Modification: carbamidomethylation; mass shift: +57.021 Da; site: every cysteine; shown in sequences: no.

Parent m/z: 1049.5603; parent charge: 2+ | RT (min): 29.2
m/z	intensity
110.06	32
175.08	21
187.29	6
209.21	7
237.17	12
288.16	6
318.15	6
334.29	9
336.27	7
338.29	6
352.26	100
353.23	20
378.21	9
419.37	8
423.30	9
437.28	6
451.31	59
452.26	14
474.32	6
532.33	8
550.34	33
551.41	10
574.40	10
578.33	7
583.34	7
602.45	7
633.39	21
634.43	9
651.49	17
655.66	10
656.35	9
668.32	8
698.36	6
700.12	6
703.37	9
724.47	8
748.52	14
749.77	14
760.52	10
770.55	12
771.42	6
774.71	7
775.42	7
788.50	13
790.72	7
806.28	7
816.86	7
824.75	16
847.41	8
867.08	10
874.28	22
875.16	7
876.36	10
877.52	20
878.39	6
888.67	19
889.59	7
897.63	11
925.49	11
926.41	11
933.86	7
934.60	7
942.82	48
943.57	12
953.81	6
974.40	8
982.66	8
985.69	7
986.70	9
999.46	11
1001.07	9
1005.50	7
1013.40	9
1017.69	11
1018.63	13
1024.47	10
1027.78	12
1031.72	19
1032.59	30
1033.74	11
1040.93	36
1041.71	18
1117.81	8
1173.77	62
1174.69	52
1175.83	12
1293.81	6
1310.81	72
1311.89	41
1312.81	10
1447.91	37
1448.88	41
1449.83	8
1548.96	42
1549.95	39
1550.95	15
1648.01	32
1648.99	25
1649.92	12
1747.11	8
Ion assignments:
- 175.08: y1
- 288.16: y2
- 474.32: y4
- 602.45: y5
- 703.37: y6
- 774.71: y7
- 888.67: y8
- 1017.69: y9
- 1173.77: y11
- 1310.81: y12
- 1447.91: y13
- 724.47: y13^2+
- 1548.96: y14
- 1648.01: y15
- 824.75: y15^2+
- 1747.11: y16
- 874.28: y16^2+
- 942.82: y17^2+
- 352.26: b3
- 451.31: b4
- 550.34: b5
- 651.49: b6
- 788.50: b7
- 925.49: b8
- 982.66: b9
- 1293.81: y12-NH3
- 933.86: y17-H2O^2+
- 334.29: b3-H2O
- 532.33: b5-H2O
- 633.39: b6-H2O
- 770.55: b7-H2O
- 187.29: a2
- 423.30: a4
- 760.52: a7
- 897.63: a8
- 1040.93: precursor-H2O^2+
- 110.06: imm H
- 353.23: b3 isotope
- 452.26: b4 isotope
- 551.41: b5 isotope
- 634.43: b6-H2O isotope
- 771.42: b7-H2O isotope
- 889.59: y8 isotope
- 1174.69: y11 isotope
- 1311.89: y12 isotope
- 1448.88: y13 isotope
- 1549.95: y14 isotope
- 1648.99: y15 isotope
Rank 1: TLHVVTHHGVENATQSVLR (0.99)
PTMs: none
Precursor error: -0.9 ppm
Bond coverage: 16 of 18
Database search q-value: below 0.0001
Source protein: Uncharacterized protein (TGME49_225690, S8G5U5)
Position in protein: 1287-1305
Order taken from the database: T1-L2, S16-V17

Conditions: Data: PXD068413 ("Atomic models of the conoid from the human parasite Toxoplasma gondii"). Taxon: Toxoplasma gondii. Enzyme used for proteolysis: trypsin. Spectra were acquired on Orbitrap Eclipse. The fragment scans are low resolution (about ±0.5 m/z).